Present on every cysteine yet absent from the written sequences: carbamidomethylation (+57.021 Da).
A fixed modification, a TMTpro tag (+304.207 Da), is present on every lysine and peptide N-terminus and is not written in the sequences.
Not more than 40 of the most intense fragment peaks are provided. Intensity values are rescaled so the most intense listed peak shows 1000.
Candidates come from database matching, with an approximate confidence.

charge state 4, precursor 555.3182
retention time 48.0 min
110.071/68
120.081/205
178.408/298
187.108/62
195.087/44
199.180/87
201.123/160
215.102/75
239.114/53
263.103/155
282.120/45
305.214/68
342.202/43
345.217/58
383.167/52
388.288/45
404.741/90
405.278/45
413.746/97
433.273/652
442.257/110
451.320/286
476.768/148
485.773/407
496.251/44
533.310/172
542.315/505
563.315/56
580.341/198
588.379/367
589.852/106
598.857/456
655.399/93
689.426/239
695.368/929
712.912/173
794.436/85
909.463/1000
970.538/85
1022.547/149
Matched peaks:
110.071  immonium H
120.081  immonium F
187.108  internal-DV-CO
195.087  internal-GH
201.123  internal-IS
215.102  internal-DV
239.114  internal-HT
263.103  internal-FD
282.120  internal-SGH
305.214  whole tag
342.202  internal-DIL
345.217  y3²⁺
383.167  internal-SGHT
404.741  y4-H2O²⁺
405.278  a1
413.746  y4²⁺
433.273  b1
442.257  y5²⁺
451.320  y1
476.768  y6-H2O²⁺
485.773  y6²⁺
533.310  y7-H2O²⁺
542.315  y7²⁺
563.315  b2-NH3
580.341  b2
588.379  y2
589.852  y8-H2O²⁺
598.857  y8²⁺
655.399  y9²⁺
689.426  y3
695.368  b3
712.912  y10²⁺
794.436  b4
909.463  b5
970.538  y6
1022.547  b6
Candidates, best first: {"QFDVDILISGHTHK": "confident, 99%"}
PTMs: only the fixed ones
Error: +1.5 ppm
Intensity explained: 94%
Bond coverage: 13 of 13
Taxon: Homo sapiens
Measured neutral mass: 2217.244 Da
Order not fixed by the main ion series: none

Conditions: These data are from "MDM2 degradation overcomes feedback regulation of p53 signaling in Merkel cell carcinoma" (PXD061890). The sample was taken from Homo sapiens. The protease used was trypsin. Mass spectrometer: Orbitrap Fusion Lumos. Fragmentation method: HCD.